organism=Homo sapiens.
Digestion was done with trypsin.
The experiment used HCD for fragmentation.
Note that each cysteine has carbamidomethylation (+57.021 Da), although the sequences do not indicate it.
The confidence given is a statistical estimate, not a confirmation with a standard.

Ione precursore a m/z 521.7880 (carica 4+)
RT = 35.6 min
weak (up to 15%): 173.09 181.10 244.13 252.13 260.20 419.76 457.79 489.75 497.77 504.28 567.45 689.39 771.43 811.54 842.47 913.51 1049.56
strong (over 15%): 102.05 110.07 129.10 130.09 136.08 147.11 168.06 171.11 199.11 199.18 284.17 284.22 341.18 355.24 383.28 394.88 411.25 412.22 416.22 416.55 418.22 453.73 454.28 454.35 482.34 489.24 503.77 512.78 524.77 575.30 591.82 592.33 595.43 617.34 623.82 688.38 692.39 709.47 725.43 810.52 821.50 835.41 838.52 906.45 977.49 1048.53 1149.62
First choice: ILRVINEPTAAAM[Oxidation]AYGLHK
Match confidence: near certain
Mods: oxidation on M13
Theoretical neutral mass: 2083.1248 Da
Error: -0.9 ppm
Matched intensity: 77%
Protein match: Heat shock 70 kDa protein 13 (HSPA13, P48723)
Location: 197-215
Observed mass: 2083.123 Da
Fragment ions:
- 709.47: b6
- 838.52: b7
- 623.82: y12^2
- 102.05: immonium E
- 688.38: y6
- 454.28: y4
- 617.34: y5
- 136.08: immonium Y
- 595.43: b5
- 147.11: y1
- 171.11: internal-GL
- 810.52: a7
- 284.17: y2
- 977.49: y9
- 129.10: y1-H2O
- 355.24: b6^2
- 489.24: y9^2
- 110.07: immonium H
- 906.45: y8
- 199.11: internal-PT
- 1048.53: y10
- 524.77: y10^2
- 416.55: y12^3 iso1
- 835.41: y7
- 482.34: b4
- 199.18: a2
- 341.18: internal-PTAA
- 592.33: y12-CH4SO^2 iso1
- 575.30: y11^2
- 411.25: b7-NH3^2
- 591.82: y12-CH4SO^2
- 416.22: y12^3
- 418.22: y7^2
- 412.22: internal-PTAAA
- 453.73: y8^2
- 454.35: a4
- 383.28: b3
- 821.50: b7-NH3
- 130.09: y1-NH3
- 181.10: internal-PT-H2O
- 173.09: internal-TA
- 419.76: b7^2
- 244.13: internal-TAA